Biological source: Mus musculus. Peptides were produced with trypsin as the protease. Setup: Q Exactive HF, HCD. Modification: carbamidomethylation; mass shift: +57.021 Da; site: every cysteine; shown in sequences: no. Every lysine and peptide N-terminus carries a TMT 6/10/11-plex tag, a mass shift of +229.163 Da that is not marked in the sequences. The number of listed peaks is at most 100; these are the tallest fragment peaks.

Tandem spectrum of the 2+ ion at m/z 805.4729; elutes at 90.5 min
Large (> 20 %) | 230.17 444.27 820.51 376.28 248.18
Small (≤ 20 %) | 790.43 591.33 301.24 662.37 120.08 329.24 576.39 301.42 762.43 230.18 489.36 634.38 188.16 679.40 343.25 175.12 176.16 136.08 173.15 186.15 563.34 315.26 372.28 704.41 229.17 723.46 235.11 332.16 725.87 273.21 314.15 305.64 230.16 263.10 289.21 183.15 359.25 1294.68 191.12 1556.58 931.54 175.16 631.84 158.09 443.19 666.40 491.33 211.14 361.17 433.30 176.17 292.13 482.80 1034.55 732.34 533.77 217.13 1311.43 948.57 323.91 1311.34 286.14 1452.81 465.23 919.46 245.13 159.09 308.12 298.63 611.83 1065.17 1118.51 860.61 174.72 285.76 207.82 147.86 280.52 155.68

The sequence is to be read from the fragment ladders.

Precursor: m/z 805.4729; charge: 2+; neutral mass: 1608.931 Da.

y series, read from the C-terminus, beginning at water plus a proton (19.018):
y1 376.28: +357.26 = K(+229.16)
y2 489.36: +113.08 = L/I
y3 576.39: +87.03 = S
y4 723.46: +147.07 = F
y5 820.51: +97.05 = P
y6 948.57: +128.06 = Q
Spacing between the final y ion and MH+: 661.37 = a stretch that the mass alone does not identify

b series, N-terminal residue first, counted from a proton (1.007):
b1 329.24: +328.23 = V with the terminal +229.16
b2 444.27: +115.03 = D
b3 591.33: +147.06 = F
b4 662.37: +71.04 = A
b5 790.43: +128.06 = Q
b7 1034.55: +244.12 = a gap that may be F + P, or L/I + M (this step gives no order)
From the final b ion to the full peptide (MH+, water subtracted): 557.38 = a stretch that the mass alone does not identify

Match = VDFAQPFSLK, mass (calc.) = 1608.928 Da. Caveat: nothing in these steps tells L from I.

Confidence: very strong
Peak annotations: 376.28 (y1 +K) | 489.36 (y2 +L) | 576.39 (y3 +S) | 723.46 (y4 +F) | 820.51 (y5 +P) | 948.57 (y6 +Q) | 329.24 (b1 +V) | 444.27 (b2 +D) | 591.33 (b3 +F) | 662.37 (b4 +A) | 790.43 (b5 +Q) | 1034.55 (b7 +PF) | 359.25 (y1-NH3) | 931.54 (y6-NH3) | 301.24 (a1) | 563.34 (a3) | 634.38 (a4) | 762.43 (a5) | 217.13 (PF-CO internal) | 235.11 (FS internal) | 245.13 (PF internal) | 263.10 (DF internal) | 314.15 (PFS-H2O internal) | 332.16 (PFS internal) | 120.08 (imm. F) | 230.17 (whole tag)